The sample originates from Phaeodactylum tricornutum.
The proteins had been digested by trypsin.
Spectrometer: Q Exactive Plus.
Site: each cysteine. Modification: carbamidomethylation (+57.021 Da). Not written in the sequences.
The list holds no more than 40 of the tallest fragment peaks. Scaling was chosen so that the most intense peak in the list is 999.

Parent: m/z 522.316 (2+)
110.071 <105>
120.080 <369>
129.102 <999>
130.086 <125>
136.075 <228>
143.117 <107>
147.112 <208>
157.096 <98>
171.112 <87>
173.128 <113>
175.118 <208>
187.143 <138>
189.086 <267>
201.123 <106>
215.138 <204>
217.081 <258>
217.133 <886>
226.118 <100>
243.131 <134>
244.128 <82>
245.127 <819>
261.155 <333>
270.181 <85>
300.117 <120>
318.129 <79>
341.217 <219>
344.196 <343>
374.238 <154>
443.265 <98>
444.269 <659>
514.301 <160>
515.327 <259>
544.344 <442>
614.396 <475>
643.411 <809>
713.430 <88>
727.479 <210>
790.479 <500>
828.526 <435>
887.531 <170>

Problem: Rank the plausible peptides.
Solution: {"GVPFVVALNK": 0.99}

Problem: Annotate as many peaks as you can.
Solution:
| m/z | ion |
|---|---|
| 147.11 | y1 +K |
| 261.16 | y2 +N |
| 374.24 | y3 +L |
| 544.34 | y5 +VA |
| 643.41 | y6 +V |
| 790.48 | y7 +F |
| 887.53 | y8 +P |
| 444.27 | y8^2 |
| 157.10 | b2 +GV |
| 130.09 | y1-NH3 |
| 244.13 | y2-NH3 |
| 129.10 | a2 |
| 143.12 | int. VA-CO |
| 171.11 | int. VA |
| 217.13 | int. PF-CO |
| 245.13 | int. PF |
| 270.18 | int. VVA |
| 344.20 | int. VPF |
| 443.27 | int. VPFV |
| 514.30 | int. PFVVA |
| 120.08 | imm F |
Likely interfering peptide: SETLVNLLR (2+, m/z 522.81): y1 175.12, b2 217.08, b3 318.13, y4 515.33, y5 614.40, y6 727.48, y7 828.53